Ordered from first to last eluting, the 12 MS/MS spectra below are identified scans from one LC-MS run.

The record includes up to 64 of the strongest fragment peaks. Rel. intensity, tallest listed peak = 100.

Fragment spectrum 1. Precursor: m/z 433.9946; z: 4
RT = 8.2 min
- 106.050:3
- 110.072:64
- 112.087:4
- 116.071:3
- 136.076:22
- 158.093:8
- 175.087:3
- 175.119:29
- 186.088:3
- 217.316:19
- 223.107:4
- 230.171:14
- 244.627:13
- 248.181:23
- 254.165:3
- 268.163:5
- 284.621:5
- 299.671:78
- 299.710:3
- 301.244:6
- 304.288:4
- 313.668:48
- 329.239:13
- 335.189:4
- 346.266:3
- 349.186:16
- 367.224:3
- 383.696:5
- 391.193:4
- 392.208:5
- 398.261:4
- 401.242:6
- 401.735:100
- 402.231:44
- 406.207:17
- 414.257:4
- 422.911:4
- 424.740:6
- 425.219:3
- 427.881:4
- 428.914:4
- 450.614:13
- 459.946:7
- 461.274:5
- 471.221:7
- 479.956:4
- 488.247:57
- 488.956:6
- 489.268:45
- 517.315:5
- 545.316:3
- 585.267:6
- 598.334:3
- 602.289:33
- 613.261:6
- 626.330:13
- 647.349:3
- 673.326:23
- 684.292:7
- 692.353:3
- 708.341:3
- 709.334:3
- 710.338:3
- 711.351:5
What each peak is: 175.119 [y1] | 391.193 [y3] | 488.247 [y4] | 244.627 [y4++] | 602.289 [y5] | 158.093 [y1-NH3] | 471.221 [y4-NH3] | 585.267 [y5-NH3] | 112.087 [imm R-NH3] | 230.171 [tag ion]
Hits:
#1 [TMT6plex]-K[TMT6plex]LC[Carbamidomethyl]RDNPSER (prob. 90%)
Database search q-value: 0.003

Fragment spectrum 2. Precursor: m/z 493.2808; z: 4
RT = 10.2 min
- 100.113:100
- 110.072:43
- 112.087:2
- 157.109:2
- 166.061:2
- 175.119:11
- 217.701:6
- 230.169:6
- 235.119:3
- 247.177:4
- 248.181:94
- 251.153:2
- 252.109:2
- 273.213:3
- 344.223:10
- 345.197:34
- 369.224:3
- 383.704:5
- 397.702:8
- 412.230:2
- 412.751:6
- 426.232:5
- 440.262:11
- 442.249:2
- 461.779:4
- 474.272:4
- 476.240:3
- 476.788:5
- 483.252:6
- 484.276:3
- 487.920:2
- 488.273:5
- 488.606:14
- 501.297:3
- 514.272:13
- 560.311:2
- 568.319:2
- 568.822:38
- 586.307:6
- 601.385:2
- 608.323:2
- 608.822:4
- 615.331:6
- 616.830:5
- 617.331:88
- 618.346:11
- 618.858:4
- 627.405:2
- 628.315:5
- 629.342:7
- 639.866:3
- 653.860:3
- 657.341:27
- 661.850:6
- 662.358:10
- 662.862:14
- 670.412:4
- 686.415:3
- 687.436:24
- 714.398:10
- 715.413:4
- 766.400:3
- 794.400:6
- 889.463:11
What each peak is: 175.119 [y1] | 369.224 [y3] | 476.788 [y6++] | 618.346 [y9++] | 501.297 [b2] | 251.153 [b2++] | 157.109 [y1-H2O] | 484.276 [b2-NH3] | 110.072 [imm H] | 112.087 [imm R-NH3] | 230.169 [tag ion]
Hits:
#1 [TMT6plex]-RDPHPGEPEK[TMT6plex]PPR (prob. 90%)
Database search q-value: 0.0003

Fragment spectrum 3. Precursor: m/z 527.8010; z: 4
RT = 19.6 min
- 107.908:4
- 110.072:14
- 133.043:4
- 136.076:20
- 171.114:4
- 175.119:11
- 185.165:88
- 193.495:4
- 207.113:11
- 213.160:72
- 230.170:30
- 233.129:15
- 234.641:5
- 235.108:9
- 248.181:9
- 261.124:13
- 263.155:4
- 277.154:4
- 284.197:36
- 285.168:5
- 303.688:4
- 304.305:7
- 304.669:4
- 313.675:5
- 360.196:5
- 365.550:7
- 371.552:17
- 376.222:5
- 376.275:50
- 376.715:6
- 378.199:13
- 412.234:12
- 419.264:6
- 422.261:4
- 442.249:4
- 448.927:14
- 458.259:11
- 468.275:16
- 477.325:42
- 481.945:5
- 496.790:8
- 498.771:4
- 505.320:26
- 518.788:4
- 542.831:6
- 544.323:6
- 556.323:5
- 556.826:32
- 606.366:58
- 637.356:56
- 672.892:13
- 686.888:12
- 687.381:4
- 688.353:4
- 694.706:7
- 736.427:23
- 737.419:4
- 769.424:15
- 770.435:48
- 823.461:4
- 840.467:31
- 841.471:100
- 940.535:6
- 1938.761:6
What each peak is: 376.275 [y1] | 477.325 [y2] | 637.356 [y3] | 736.427 [y4] | 498.771 [y6++] | 770.435 [y9++] | 468.275 [b2] | 234.641 [b2++] | 285.168 [b3++] | 313.675 [b4++] | 378.199 [b5++] | 556.826 [b6++] | 371.552 [b6+++] | 686.888 [b8++] | 458.259 [b8+++] | 360.196 [y4-NH3++] | 304.669 [b4-H2O++] | 110.072 [imm H] | 133.043 [imm C(cam)] | 136.076 [imm Y] | 230.170 [tag ion]
Hits:
#1 [TMT6plex]-THTGEK[TMT6plex]PYVC[Carbamidomethyl]TK[TMT6plex] (prob. 99%)
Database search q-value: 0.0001

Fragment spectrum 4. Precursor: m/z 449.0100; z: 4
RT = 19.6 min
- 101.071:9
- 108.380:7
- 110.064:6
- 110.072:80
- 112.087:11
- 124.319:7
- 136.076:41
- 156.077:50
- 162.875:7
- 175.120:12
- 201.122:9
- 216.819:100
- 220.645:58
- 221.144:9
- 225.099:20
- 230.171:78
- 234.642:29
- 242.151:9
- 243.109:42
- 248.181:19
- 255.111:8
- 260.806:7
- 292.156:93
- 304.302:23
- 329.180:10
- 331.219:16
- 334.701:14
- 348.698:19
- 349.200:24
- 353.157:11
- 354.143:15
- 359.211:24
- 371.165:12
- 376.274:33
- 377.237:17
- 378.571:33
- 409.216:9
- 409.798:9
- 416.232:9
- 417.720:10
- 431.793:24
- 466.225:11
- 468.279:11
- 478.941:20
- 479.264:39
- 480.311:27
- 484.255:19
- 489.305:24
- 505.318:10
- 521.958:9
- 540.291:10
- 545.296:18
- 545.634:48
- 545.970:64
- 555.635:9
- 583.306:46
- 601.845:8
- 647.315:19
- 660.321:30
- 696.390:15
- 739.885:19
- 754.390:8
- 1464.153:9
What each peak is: 376.274 [y1] | 505.318 [y2] | 431.793 [y3++] | 489.305 [y4++] | 378.571 [y5+++] | 478.941 [y7+++] | 359.211 [b1] | 545.296 [b2] | 660.321 [b3] | 466.225 [b5++] | 331.219 [a1] | 112.087 [imm R-NH3] | 230.171 [tag ion]
Hits:
#1 [TMT6plex]-EWDRDK[TMT6plex]EK[TMT6plex] (prob. 99%)
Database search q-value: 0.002 | Source protein: Eukaryotic translation initiation factor 3 subunit A (Eif3a, Q1JU68)

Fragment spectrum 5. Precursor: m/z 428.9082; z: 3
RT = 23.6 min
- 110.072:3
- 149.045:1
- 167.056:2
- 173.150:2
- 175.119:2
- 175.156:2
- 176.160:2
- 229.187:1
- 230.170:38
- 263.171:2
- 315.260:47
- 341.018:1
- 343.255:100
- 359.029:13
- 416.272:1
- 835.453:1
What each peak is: 175.119 [y1] | 416.272 [b2] | 110.072 [imm H] | 230.170 [tag ion]
Hits:
#1 [TMT6plex]-VSHSLDELR (prob. 90%)
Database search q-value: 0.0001 | Source protein: Alpha-catulin (Ctnnal1, D4A739)

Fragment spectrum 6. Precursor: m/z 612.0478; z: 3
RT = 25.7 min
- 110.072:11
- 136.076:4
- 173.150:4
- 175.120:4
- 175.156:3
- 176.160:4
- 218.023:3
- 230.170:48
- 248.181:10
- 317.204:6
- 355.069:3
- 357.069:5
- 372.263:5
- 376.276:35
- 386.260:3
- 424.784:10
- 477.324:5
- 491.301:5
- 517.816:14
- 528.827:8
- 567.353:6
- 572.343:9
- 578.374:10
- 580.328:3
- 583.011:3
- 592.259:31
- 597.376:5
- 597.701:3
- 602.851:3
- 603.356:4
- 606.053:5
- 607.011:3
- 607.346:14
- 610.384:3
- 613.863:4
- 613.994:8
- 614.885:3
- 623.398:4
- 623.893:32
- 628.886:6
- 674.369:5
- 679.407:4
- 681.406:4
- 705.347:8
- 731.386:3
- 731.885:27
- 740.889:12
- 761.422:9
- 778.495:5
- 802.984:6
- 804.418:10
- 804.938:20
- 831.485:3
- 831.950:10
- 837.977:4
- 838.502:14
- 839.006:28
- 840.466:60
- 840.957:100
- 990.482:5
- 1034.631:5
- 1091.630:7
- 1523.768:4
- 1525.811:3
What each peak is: 376.276 [y1] | 477.324 [y2] | 578.374 [y3] | 778.495 [y5] | 386.260 [b2] | 372.263 [b3++] | 528.827 [b6++] | 572.343 [b7++] | 628.886 [b8++] | 679.407 [b9++] | 230.170 [tag ion]
Hits:
#1 [TMT6plex]-GVK[TMT6plex]PSESITTK[TMT6plex] (prob. 90%)
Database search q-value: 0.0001

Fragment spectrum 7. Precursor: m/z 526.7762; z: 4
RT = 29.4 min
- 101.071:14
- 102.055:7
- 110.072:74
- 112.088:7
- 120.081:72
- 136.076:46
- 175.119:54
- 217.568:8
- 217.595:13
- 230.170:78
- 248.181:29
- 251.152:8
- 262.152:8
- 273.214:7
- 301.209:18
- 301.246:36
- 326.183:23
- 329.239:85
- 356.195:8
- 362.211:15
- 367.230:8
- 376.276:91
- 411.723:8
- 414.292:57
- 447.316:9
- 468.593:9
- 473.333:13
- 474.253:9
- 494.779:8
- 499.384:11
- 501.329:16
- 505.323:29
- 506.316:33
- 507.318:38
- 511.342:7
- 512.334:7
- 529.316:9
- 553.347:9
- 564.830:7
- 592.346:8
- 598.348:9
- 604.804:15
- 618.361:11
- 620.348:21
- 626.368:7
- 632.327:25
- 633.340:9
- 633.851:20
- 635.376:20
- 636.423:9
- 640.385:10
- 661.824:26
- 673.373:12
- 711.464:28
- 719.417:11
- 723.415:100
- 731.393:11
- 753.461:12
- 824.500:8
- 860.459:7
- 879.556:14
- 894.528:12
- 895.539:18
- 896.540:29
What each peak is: 376.276 [y1] | 507.318 [y2] | 635.376 [y3] | 367.230 [b1] | 860.459 [b5] | 474.253 [b6++] | 604.804 [b8++] | 661.824 [b9++] | 101.071 [imm Q] | 102.055 [imm E] | 110.072 [imm H] | 120.081 [imm F] | 230.170 [tag ion]
Hits:
#1 [TMT6plex]-HINEHSFNNFQMK[TMT6plex] (prob. 99%)
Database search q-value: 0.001 | Source protein: Adenylate cyclase type 6 (Adcy6, Q03343)

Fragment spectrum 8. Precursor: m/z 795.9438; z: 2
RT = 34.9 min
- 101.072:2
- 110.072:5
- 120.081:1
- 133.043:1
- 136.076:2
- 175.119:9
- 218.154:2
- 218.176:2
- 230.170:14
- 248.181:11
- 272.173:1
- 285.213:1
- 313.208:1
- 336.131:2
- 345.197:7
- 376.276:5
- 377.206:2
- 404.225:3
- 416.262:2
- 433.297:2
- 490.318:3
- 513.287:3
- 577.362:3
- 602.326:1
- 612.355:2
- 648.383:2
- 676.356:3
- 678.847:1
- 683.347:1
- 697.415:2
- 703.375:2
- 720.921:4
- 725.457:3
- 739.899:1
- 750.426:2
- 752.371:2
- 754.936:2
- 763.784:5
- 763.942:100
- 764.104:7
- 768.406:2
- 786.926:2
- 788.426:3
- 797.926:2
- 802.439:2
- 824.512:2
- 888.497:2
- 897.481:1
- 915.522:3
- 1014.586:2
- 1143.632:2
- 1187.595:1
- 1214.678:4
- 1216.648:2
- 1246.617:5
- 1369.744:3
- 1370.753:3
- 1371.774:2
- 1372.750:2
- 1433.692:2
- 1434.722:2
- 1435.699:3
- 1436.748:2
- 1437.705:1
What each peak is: 175.119 [y1] | 416.262 [y3] | 602.326 [y5] | 703.375 [y6] | 802.439 [y7] | 915.522 [y8] | 1014.586 [y9] | 1143.632 [y10] | 1214.678 [y11] | 377.206 [b1] | 676.356 [b4] | 888.497 [b6] | 513.287 [b3-CH4SO] | 612.355 [b4-CH4SO] | 824.512 [b6-CH4SO] | 763.942 [prec-CH4SO++] | 786.926 [prec-H2O++] | 101.072 [imm Q] | 230.170 [tag ion]
Hits:
#1 [TMT6plex]-M[Oxidation]AEVLVTGEQLR (prob. 90%)
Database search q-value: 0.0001 | Source protein: DEP domain containing MTOR-interacting protein (Deptor, F1M8Y4)

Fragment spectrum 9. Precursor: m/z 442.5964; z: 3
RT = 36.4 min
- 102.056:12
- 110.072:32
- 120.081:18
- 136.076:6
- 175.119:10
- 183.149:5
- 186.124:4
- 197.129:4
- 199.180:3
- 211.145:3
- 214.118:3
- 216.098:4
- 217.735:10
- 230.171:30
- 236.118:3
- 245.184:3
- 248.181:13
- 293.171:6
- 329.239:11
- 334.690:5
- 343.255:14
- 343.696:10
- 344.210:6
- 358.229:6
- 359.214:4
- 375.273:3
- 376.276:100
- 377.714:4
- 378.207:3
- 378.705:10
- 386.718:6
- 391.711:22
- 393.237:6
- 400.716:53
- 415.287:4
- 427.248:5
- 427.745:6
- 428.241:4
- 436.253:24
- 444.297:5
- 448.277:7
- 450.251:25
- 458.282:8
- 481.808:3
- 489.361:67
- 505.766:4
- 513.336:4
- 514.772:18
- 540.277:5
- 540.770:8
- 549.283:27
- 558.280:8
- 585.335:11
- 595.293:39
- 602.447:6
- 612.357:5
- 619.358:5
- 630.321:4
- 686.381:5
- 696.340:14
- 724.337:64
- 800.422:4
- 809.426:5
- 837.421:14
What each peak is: 376.276 [y1] | 489.361 [y2] | 245.184 [y2++] | 602.447 [y3] | 393.237 [b1] | 595.293 [b3] | 724.337 [b4] | 837.421 [b5] | 696.340 [a4] | 809.426 [a5] | 102.056 [imm E] | 136.076 [imm Y] | 230.171 [tag ion]
Hits:
#1 [TMT6plex]-YSDELLK[TMT6plex] (prob. 95%)
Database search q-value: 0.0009 | Source protein: Queuosine 5'-phosphate N-glycosylase/hydrolase (Qng1, A6KAK3)

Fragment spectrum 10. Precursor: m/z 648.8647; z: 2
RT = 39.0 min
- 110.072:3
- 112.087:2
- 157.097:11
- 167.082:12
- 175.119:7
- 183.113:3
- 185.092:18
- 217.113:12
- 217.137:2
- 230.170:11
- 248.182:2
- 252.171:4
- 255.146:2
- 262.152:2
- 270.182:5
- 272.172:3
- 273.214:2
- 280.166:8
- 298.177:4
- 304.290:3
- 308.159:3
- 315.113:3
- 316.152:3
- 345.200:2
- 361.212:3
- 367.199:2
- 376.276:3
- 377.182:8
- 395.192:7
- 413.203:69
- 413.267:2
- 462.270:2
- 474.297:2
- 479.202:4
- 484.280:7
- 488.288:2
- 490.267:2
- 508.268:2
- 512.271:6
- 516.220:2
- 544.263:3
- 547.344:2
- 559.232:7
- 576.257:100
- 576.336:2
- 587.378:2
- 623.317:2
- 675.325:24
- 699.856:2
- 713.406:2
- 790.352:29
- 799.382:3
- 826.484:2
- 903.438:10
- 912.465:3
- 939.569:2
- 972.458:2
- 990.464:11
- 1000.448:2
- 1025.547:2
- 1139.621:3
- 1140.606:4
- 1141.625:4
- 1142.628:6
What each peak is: 175.119 [y1] | 272.172 [y2] | 345.200 [b1] | 799.382 [b4] | 912.465 [b5] | 1025.547 [b6] | 255.146 [y2-NH3] | 112.087 [imm R-NH3] | 230.170 [tag ion]
Hits:
#1 [TMT6plex]-DYYQIIPR (prob. 90%)
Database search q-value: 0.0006 | Source protein: Protein O-glucosyltransferase 1 (Poglut1, G3V9D0)

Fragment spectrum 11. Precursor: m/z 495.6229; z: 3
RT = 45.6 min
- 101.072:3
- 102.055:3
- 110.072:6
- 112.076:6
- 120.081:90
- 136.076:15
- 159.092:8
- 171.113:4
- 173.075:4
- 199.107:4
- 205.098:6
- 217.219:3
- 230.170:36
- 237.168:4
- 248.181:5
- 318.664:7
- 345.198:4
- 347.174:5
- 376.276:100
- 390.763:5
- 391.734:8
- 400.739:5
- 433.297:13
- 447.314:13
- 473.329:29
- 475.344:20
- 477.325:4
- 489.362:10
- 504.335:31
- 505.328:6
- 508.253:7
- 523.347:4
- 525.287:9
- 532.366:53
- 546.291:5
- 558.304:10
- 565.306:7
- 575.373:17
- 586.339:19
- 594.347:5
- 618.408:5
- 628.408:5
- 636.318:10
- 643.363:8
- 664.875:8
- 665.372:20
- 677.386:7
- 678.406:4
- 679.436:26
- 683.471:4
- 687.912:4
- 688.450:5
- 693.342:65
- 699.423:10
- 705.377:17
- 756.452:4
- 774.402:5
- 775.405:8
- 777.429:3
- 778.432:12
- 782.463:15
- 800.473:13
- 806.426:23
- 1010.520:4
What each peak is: 376.276 [y1] | 475.344 [y2] | 532.366 [y3] | 679.436 [y4] | 345.198 [b1] | 636.318 [b3] | 693.342 [b4] | 806.426 [b5] | 1010.520 [b7] | 778.432 [a5] | 171.113 [GL internal] | 205.098 [FG internal] | 101.072 [imm Q] | 120.081 [imm F] | 136.076 [imm Y] | 230.170 [tag ion]
Hits:
#1 [TMT6plex]-DYQGLFGVK[TMT6plex] (prob. 99%)
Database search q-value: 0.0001 | Source protein: Actin-binding LIM protein 1 (Ablim1, A0A8I5Y6A1)

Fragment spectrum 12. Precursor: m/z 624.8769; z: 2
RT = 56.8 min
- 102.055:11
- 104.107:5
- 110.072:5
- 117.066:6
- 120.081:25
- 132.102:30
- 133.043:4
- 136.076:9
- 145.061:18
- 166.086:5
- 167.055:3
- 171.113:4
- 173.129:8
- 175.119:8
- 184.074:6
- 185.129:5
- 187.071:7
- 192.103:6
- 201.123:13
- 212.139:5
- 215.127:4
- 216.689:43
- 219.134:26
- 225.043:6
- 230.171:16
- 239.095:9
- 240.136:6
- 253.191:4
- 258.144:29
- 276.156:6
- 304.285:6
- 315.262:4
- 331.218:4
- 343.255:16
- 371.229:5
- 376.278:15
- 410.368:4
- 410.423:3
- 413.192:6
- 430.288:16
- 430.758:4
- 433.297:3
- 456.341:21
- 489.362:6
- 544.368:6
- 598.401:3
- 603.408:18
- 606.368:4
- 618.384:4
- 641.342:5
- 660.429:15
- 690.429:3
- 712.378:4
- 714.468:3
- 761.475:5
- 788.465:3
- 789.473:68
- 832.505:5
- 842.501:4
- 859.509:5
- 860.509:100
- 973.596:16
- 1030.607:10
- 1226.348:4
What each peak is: 132.102 [y1] | 219.134 [y2] | 276.156 [y3] | 343.255 [b1] | 456.341 [b2] | 603.408 [b3] | 660.429 [b4] | 789.473 [b5] | 860.509 [b6] | 973.596 [b7] | 1030.607 [b8] | 201.123 [y2-H2O] | 258.144 [y3-H2O] | 371.229 [y4-H2O] | 842.501 [b6-H2O] | 315.262 [a1] | 761.475 [a5] | 117.066 [GS-CO internal] | 145.061 [GS internal] | 171.113 [LG internal] | 185.129 [AL internal] | 187.071 [GE internal] | 102.055 [imm E] | 120.081 [imm F] | 230.171 [tag ion]
Hits:
#1 [TMT6plex]-ILFGEALGSL (prob. 99%)
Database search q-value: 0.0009 | Source protein: Phosphatidylserine decarboxylase proenzyme, mitochondrial (Pisd, D3ZAW2)

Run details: This sample is of Rattus norvegicus origin. Conditions of this sample: material: adenohypophysis; multiplexed conditions: negative control and GnRH (gonadorelin) treated. Enzyme: trypsin. Fragment spectra were generated by HCD and measured on Q Exactive HF.